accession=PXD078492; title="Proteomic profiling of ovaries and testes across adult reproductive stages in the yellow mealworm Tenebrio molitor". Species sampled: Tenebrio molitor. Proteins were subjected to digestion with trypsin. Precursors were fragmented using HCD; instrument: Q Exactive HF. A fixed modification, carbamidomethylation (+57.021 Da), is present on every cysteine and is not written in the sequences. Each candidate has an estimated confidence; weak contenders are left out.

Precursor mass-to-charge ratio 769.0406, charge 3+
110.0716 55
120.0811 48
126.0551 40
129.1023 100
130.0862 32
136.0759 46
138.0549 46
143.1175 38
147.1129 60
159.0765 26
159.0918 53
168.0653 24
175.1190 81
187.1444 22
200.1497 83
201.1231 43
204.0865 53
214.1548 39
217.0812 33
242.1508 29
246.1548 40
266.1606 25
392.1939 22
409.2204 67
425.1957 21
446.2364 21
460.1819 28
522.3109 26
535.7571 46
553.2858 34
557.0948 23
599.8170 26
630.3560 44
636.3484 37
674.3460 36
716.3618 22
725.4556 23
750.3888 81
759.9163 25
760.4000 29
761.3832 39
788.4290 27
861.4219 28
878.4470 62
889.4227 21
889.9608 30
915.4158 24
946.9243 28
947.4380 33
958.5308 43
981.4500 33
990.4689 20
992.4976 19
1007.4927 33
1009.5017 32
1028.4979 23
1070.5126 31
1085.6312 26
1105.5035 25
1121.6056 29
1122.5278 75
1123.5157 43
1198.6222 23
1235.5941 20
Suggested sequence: WTHKPFSADIDEQNNIYAR
Assignment confidence: 99%
Molecular formula: C103H149N29O32; Precursor mass error: +3.3 ppm; Cleavages seen: 13 of 18; Order not shown by the fragments: W1-T2, P5-D9
Marked peaks:
| m/z | ion |
|---|---|
| 110.07 | H immonium |
| 120.08 | F immonium |
| 136.08 | Y immonium |
| 159.08 | internal SA |
| 159.09 | W immonium |
| 175.12 | y1 |
| 246.15 | y2 |
| 266.16 | internal HK |
| 392.19 | y3-NH3 |
| 409.22 | y3 |
| 425.20 | b3 |
| 522.31 | y4 |
| 535.76 | b9^2 |
| 553.29 | b4 |
| 636.35 | y5 |
| 750.39 | y6 |
| 861.42 | y7-NH3 |
| 878.45 | y7 |
| 990.47 | y8-NH3 |
| 1007.49 | y8 |
| 1009.50 | y17^2 |
| 1070.51 | b9 |
| 1105.50 | y9-NH3 |
| 1122.53 | y9 |
| 1235.59 | y10 |